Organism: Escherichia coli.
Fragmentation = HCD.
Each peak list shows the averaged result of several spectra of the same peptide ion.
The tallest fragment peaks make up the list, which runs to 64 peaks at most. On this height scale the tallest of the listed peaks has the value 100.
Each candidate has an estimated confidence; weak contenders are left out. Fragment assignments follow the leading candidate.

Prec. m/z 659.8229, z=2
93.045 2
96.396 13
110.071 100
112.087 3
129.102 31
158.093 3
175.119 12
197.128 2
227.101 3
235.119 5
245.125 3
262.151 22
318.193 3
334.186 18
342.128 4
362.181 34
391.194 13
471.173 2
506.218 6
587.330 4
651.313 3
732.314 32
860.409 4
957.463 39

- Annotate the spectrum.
  - 175.119: y1
- 262.151: y2
- 391.194: y3
- 506.218: y4
- 732.314: y6
- 860.409: y7
- 957.463: y8
- 362.181: b3
- 587.330: b5
- 158.093: y1-NH3
- 245.125: y2-NH3
- 197.128: a2
- 334.186: a3
- 651.313: prec-NH3++
- 227.101: internal-PE
- 235.119: internal-HP
- 342.128: internal-PED
- 471.173: internal-PEDE
- 110.071: immonium H
- 112.087: immonium R-NH3

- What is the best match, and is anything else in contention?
  Q[-17.0265]LHPKPEDESR
Confidence: secure, 99%